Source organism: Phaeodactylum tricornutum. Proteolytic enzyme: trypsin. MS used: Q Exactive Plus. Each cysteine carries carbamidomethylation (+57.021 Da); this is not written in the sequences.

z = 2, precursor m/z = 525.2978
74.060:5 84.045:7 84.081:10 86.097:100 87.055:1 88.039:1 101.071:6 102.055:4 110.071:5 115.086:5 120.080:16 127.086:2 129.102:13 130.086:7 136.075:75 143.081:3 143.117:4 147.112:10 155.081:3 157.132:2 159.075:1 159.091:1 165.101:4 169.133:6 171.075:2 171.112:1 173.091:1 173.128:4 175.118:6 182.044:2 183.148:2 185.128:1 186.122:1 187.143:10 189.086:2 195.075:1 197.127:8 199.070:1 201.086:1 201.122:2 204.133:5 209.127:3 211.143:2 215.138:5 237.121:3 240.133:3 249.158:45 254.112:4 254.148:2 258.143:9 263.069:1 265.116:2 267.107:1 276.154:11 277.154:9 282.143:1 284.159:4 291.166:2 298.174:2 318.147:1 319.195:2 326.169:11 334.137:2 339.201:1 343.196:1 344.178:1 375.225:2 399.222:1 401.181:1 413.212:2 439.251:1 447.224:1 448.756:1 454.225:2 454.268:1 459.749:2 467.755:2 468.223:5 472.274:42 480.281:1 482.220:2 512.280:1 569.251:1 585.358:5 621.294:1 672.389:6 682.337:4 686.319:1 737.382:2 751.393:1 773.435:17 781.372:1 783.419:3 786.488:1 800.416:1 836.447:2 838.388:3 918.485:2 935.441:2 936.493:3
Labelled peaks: 147.112 (y1), 276.154 (y2), 375.225 (y3), 472.274 (y4), 585.358 (y5), 672.389 (y6), 773.435 (y7), 936.493 (y8), 277.154 (b2), 129.102 (y1-H2O), 130.086 (y1-NH3), 258.143 (y2-H2O), 454.268 (y4-H2O), 918.485 (y8-H2O), 459.749 (y8-H2O^2), 447.224 (b4-H2O), 249.158 (a2), 169.133 (internal PV-CO), 171.075 (internal TS-H2O), 173.128 (internal SL-CO), 183.148 (internal LP-CO), 189.086 (internal TS), 197.127 (internal PV), 201.122 (internal SL), 211.143 (internal LP), 237.121 (internal YT-CO), 265.116 (internal YT), 298.174 (internal SLP), 326.169 (internal PVE), 399.222 (internal TSLP), 439.251 (internal LPVE), 74.060 (Imm-T), 84.045 (Imm-E-H2O), 84.081 (Imm-K-NH3), 86.097 (Imm-L/I), 102.055 (Imm-E), 136.075 (Imm-Y)
Call: LYTSLPVEK
Posterior probability: 0.99
Close rivals: none
Modifications: none
Monoisotopic mass: 1048.5805 Da
Precursor mass error: +0.6 ppm
Intensity explained: 73%
Bond coverage: 8 of 8
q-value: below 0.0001
From protein: Eukaryotic translation initiation factor 3 subunit L (PHATRDRAFT_1874, B7FV13)
Residues the ladder does not order: none